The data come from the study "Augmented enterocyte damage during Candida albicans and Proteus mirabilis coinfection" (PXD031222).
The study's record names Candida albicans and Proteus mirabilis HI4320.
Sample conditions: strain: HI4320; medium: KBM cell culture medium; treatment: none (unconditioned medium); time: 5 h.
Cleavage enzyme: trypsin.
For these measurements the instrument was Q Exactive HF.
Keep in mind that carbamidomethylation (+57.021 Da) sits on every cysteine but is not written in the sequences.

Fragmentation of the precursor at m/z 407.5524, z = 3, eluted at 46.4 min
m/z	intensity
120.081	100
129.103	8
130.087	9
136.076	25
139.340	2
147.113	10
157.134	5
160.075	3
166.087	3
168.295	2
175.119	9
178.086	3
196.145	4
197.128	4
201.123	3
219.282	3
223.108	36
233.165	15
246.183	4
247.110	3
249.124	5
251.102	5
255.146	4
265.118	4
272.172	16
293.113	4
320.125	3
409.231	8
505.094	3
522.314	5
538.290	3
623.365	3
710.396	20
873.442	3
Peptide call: FLSYSTLHPR
Reliability: very strong, 99%
Could also be: none
Modified residues: none | Precursor error: +0.3 ppm | Matched intensity: 74% | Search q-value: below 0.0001 | From protein: UPF0227 protein PMI0874 (PMI0874, B4EVE8) | Location: 31-40 | Taxon: Proteus mirabilis | Precursor neutral mass: 1219.635 Da | Stretches of unproven order: F1-Y4
Peak annotations: 120.081 is immonium F, 223.108 is internal SY-28, 136.076 is immonium Y, 710.396 is y6, 272.172 is y2, 233.165 is a2, 175.119 is y1, 409.231 is y3, 522.314 is y4, 251.102 is internal SY, 255.146 is y2-17, 623.365 is y5, 201.123 is internal LS